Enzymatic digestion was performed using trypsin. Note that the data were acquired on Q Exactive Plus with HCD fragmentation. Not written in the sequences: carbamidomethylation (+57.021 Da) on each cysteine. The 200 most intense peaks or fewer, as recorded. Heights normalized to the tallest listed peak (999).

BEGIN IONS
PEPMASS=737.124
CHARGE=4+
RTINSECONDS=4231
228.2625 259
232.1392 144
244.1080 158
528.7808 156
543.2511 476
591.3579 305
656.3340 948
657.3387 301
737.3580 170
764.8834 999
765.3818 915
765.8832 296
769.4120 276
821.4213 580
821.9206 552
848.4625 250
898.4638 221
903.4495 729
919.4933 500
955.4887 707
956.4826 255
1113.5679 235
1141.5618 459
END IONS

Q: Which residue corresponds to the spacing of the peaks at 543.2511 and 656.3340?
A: Gap 113.0829: leucine or isoleucine (L/I), residue mass 113.0841.

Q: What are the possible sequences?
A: ERADAIIEGWYLGQETGHAAADVLFGR
Conf.: 90%

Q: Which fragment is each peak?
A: 232.1392 (y2), 591.3579 (y5), 848.4625 (y8), 919.4933 (y9), 528.7808 (y10++), 1113.5679 (y11), 764.8834 (y15++), 821.4213 (y16++), 543.2511 (b5), 656.3340 (b6), 769.4120 (b7), 898.4638 (b8), 955.4887 (b9), 1141.5618 (b10), 244.1080 (int. GW), 657.3387 (b6 M+1), 765.3818 (y15++ M+1), 765.8832 (y15++ M+2), 821.9206 (y16++ M+1)